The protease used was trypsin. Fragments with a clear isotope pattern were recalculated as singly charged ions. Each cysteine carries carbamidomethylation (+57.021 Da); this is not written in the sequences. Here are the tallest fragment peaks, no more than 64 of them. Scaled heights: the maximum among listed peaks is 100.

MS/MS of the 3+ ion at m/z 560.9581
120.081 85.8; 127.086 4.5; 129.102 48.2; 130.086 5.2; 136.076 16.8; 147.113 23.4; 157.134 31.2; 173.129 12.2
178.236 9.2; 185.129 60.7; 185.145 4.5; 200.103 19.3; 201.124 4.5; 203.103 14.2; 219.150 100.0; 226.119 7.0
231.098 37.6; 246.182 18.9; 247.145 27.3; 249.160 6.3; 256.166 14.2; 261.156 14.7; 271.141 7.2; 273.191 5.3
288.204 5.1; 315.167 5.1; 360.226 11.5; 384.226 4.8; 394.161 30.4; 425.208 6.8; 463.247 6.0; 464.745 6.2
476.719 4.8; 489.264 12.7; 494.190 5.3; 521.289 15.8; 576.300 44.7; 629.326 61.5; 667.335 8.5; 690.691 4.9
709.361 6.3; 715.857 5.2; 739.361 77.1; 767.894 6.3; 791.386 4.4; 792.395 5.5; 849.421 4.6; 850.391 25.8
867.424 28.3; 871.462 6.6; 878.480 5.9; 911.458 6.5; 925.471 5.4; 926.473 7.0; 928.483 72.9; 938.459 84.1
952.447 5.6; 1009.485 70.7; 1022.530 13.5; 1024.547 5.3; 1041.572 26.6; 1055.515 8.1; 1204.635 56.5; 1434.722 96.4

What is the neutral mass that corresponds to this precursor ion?
Taking the proton mass 1.00728 off the m/z and then multiplying by 3 gives 1679.852 Da.

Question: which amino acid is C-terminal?
K = lysine.

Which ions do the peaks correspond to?
y1 147.11
y2 261.16
y3 360.23
y6 629.33
y6²⁺ 315.17
y8 871.46
y9 928.48
y9²⁺ 464.75
y10 1041.57
y10²⁺ 521.29
y11 1204.64
y13 1434.72
b2 247.15
y1-H2O 129.10
y1-NH3 130.09
y9-NH3 911.46
y10-NH3 1024.55
b7-H2O 792.40
a2 219.15
int. VT-CO 173.13
int. VT 201.12
int. TE-CO 203.10
int. TE 231.10
int. TEY 394.16
Imm-F 120.08
Imm-Y 136.08

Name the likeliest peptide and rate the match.
* FVTEYLGNKPGDVNK | 99%